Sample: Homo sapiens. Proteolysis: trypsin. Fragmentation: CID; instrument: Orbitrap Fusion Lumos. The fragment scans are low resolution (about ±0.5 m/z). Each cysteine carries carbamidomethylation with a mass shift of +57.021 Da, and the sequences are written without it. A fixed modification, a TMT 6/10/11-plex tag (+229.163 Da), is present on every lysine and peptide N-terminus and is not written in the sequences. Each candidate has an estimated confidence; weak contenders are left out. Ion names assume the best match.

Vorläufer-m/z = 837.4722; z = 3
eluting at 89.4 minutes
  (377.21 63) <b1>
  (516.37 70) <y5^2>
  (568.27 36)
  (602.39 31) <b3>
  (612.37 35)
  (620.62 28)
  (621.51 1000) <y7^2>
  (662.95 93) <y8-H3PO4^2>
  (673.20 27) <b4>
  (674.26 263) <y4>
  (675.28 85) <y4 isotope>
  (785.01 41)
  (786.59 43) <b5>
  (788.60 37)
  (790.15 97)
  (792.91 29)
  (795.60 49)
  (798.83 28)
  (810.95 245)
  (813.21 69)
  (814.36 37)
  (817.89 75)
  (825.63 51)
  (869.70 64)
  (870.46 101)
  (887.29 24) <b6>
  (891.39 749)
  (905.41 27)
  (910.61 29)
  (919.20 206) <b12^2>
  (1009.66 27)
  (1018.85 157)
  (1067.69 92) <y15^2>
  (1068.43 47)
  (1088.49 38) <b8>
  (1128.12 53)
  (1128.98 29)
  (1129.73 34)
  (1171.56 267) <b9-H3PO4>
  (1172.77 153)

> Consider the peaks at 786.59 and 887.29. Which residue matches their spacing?
The gap is 100.70, which matches threonine (T), residue mass 101.05.

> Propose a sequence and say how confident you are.
FPQALTSNT(ph)PLKPSNK 90% / FPQALTS(ph)NTPLKPSNK 5%

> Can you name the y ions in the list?
y4, y5, y7 and y15.